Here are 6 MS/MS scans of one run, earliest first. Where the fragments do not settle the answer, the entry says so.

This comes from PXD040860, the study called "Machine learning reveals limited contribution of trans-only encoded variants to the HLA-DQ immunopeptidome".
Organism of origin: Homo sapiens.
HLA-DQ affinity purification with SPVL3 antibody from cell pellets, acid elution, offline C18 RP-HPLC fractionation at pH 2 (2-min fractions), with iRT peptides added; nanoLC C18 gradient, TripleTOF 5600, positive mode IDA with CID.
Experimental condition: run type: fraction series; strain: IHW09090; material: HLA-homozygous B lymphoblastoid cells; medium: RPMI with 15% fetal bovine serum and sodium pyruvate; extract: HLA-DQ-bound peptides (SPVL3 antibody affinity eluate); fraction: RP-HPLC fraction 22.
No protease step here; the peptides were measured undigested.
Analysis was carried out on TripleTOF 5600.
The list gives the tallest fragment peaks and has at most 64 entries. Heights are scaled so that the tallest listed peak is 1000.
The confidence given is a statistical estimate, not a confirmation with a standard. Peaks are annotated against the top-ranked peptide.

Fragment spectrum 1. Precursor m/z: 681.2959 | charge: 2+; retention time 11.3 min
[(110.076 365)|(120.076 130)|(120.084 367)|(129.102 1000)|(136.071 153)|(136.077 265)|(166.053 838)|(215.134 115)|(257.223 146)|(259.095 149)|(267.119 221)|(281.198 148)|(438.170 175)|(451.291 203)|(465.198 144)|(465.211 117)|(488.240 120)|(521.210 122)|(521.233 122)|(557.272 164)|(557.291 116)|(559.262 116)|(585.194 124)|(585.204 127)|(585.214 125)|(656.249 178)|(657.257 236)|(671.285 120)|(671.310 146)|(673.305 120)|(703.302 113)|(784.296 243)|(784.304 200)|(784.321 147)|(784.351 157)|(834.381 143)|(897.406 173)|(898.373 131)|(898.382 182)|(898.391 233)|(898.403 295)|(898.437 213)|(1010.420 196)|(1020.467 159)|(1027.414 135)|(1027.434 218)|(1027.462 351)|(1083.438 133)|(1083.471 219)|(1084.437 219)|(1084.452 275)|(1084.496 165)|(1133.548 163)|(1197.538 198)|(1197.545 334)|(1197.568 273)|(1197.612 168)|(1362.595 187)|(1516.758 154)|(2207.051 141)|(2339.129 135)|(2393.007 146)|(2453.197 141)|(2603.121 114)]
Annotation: nothing assigned
Assignment: no peptide assigned
Precursor neutral mass: 1360.577 Da

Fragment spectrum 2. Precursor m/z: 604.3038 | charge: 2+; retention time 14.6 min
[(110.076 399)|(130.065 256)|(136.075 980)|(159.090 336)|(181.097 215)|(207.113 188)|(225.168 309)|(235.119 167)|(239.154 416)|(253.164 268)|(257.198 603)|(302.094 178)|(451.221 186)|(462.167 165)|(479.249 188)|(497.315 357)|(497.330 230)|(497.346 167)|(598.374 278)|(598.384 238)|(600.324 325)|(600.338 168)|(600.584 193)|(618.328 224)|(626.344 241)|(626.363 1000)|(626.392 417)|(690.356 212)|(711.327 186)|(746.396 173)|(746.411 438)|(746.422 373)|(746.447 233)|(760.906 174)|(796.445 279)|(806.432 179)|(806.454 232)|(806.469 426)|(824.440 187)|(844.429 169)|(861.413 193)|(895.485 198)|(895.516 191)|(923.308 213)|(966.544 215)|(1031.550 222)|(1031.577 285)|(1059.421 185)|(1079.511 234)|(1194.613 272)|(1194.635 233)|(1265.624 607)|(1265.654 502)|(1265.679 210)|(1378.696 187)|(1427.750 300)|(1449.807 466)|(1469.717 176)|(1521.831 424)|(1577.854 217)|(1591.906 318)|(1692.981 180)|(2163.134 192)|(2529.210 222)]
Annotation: nothing assigned
Assignment: unknown
Precursor neutral mass: 1206.593 Da

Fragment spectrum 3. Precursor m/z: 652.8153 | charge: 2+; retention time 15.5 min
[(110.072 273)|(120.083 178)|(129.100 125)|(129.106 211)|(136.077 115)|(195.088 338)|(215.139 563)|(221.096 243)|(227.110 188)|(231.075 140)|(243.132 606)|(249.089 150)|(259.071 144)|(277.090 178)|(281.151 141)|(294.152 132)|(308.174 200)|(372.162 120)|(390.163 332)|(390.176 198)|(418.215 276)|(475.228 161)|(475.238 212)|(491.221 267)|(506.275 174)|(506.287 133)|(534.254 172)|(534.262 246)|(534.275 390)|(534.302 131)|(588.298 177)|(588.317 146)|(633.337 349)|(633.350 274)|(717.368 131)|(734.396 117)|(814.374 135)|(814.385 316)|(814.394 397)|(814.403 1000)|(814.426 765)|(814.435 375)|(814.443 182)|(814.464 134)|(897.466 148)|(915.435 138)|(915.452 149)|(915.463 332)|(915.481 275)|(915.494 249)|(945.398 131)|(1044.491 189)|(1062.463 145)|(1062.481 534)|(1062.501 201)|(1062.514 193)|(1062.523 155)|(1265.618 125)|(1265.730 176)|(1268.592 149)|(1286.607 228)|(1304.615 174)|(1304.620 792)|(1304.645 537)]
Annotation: 281.15 is y2; 418.22 is y3; 475.23 is y4; 588.32 is y5; 717.37 is y6; 814.40 is y7; 915.45 is y8; 1062.50 is y9; 243.13 is b2; 390.16 is b3; 491.22 is b4; 897.47 is y8-H2O; 1044.49 is y9-H2O; 372.16 is b3-H2O; 215.14 is a2; 1304.62 is p; 308.17 is LGH internal; 633.34 is PELGHV internal; 110.07 is immonium H; 136.08 is immonium Y
Assignment: LEM[Oxidation]TPELGHVY
Confidence: 99%
Alternatives: n/a
Intensity explained: 38%
Precursor neutral mass: 1303.616 Da
Order not fixed by the main ion series: L1-E2, V10-Y11

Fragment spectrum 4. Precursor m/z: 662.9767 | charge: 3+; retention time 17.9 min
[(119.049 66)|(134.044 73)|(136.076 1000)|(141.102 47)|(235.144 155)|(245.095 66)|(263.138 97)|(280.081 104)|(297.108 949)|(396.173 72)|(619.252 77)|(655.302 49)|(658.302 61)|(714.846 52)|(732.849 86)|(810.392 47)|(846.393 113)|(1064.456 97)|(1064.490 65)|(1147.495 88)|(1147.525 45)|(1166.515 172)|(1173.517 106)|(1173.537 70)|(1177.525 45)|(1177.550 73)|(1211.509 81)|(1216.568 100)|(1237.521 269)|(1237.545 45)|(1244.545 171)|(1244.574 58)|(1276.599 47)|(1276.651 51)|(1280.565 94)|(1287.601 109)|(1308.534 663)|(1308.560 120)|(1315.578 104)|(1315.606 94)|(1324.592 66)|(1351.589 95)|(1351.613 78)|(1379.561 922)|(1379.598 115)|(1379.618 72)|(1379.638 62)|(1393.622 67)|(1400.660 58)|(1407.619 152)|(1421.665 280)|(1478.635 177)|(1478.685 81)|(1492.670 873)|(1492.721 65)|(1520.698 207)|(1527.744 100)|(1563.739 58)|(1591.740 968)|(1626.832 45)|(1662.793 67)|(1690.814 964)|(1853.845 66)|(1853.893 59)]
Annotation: nothing assigned
Assignment: no confident match
Precursor neutral mass: 1985.908 Da

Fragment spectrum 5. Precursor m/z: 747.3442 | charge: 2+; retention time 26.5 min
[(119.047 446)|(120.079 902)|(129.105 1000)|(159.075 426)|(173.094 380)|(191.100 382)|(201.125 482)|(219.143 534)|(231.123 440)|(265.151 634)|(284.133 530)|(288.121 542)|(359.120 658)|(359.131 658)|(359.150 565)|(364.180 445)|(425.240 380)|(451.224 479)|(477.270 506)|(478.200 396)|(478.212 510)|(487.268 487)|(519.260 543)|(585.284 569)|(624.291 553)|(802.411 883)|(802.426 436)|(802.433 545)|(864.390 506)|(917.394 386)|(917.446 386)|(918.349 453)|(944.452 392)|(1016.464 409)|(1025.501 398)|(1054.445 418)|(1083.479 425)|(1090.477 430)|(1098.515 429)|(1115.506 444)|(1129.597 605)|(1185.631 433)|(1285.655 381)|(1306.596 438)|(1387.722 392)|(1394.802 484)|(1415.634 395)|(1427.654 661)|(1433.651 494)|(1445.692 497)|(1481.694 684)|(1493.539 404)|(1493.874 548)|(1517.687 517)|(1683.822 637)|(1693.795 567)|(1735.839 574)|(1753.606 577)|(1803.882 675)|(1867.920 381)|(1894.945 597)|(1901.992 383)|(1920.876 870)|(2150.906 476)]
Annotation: nothing assigned
Assignment: no reliable match
Precursor neutral mass: 1492.674 Da

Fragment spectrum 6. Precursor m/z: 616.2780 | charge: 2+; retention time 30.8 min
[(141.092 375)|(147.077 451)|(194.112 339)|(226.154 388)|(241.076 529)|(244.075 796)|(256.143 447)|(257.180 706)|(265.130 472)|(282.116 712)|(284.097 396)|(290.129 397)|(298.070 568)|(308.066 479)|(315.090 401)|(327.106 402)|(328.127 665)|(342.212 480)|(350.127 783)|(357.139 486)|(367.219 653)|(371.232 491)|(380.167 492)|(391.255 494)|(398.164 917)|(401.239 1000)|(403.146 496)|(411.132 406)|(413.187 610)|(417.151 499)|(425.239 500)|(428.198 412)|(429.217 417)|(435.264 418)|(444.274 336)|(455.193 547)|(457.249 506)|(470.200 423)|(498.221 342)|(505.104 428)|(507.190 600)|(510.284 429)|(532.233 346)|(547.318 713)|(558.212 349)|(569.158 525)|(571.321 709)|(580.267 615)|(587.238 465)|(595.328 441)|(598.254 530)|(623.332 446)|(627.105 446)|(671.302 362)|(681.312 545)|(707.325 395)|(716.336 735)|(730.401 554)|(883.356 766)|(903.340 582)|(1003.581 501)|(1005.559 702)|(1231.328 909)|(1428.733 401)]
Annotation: nothing assigned
Assignment: none found
Precursor neutral mass: 1230.541 Da